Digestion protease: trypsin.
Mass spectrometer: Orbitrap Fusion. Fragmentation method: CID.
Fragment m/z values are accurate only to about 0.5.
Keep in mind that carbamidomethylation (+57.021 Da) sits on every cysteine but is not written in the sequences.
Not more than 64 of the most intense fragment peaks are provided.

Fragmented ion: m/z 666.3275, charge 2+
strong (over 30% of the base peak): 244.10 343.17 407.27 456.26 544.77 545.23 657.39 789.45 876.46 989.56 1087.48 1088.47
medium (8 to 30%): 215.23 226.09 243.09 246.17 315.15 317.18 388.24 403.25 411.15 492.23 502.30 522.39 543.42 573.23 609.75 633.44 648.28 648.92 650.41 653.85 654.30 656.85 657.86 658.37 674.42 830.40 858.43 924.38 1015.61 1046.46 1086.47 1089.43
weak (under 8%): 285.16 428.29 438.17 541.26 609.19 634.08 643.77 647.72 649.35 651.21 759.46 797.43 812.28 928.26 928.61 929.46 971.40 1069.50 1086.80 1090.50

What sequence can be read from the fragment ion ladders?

The precursor sits at m/z 666.3275 with charge 2+, so the neutral mass is 1330.640 Da.

y series, C-terminal end first, starting from the mass of water plus a proton (19.018):
y2 246.17: +227.15 = a gap that could be A + R, or K/Q + V, or L/I + N
y3 317.18: +71.01 = A
y4 388.24: +71.06 = A
y5 502.30: +114.06 = N
y6 573.23: +70.93 = A
y7 674.42: +101.19 = T
y8 789.45: +115.03 = D
y9 876.46: +87.01 = S
y10 989.56: +113.10 = L/I
y11 1088.47: +98.91 = V
Spacing between the final y ion and MH+: 243.18 = a gap that could be D + K/Q, or E + N, or G + W, or R + S

b ions in order from the N-terminus, measured from a proton (1.007):
b? 244.10: +243.09 = a gap that could be D + K/Q, or E + N, or G + W, or R + S
b? 343.17: +99.07 = V
b? 456.26: +113.09 = L/I
b? 543.42: +87.16 = S
b? 759.46: +216.04 = a gap that could be D + T, or E + S
b? 830.40: +70.94 = A
b? 1015.61: +185.21 = a gap that could be A + N, or G + K/Q
b? 1086.47: +70.86 = A
From the end of the b ladder to the whole peptide (MH+, less water): 227.17 = a gap that could be A + R, or K/Q + V, or L/I + N

So far the sequence reads [243.09 Da]VLSDTANAA[227.15 Da], with masses in place of the unread parts. L is written for L/I.

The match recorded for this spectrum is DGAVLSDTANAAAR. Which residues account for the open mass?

243.09 = DGA (calculated 243.086)
227.15 = AR (calculated 227.138)
Calculated mass 1330.648 Da; observed 1330.640 Da.

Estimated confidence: 99%
Peak assignments: 246.17 (y2), 317.18 (y3), 388.24 (y4), 502.30 (y5), 573.23 (y6), 674.42 (y7), 789.45 (y8), 876.46 (y9), 989.56 (y10), 1088.47 (y11), 544.77 (y11++), 244.10 (b3), 343.17 (b4), 456.26 (b5), 543.42 (b6), 759.46 (b8), 830.40 (b9), 1015.61 (b11), 1086.47 (b12), 858.43 (y9-H2O), 226.09 (b3-H2O), 438.17 (b5-H2O), 812.28 (b9-H2O), 1069.50 (b12-NH3), 315.15 (a4), 428.29 (a5), 657.39 (precursor-H2O++), 1089.43 (y11 M+1)